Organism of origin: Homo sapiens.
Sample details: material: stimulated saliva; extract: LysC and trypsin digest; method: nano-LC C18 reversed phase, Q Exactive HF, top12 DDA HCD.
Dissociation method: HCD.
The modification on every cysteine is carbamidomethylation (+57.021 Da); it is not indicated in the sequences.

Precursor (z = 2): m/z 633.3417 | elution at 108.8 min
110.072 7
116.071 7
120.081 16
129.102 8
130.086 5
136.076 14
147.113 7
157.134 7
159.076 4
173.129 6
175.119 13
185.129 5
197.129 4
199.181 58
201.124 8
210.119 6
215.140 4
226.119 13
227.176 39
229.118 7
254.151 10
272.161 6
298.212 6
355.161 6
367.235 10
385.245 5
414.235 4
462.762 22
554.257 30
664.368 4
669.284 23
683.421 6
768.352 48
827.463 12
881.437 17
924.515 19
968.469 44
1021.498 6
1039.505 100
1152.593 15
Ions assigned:
- imm. Y, 136.08
- int(LA-28), 157.13
- int(AS), 159.08
- int(SI-28), 173.13
- y1, 175.12
- int(LA), 185.13
- a2, 199.18
- int(SI), 201.12
- b2, 227.18
- int(LAS-18), 254.15
- int(LAS), 272.16
- b3, 298.21
- b4-18, 367.24
- b4, 385.25
- y4, 554.26
- y5, 669.28
- y6, 768.35
- y7, 881.44
- y8, 968.47
- y9-18, 1021.50
- y9, 1039.51
- y10, 1152.59
Call: ILASIVDSYER, 99%
Chemical formula: C56H92N14O19; Taxon: Homo sapiens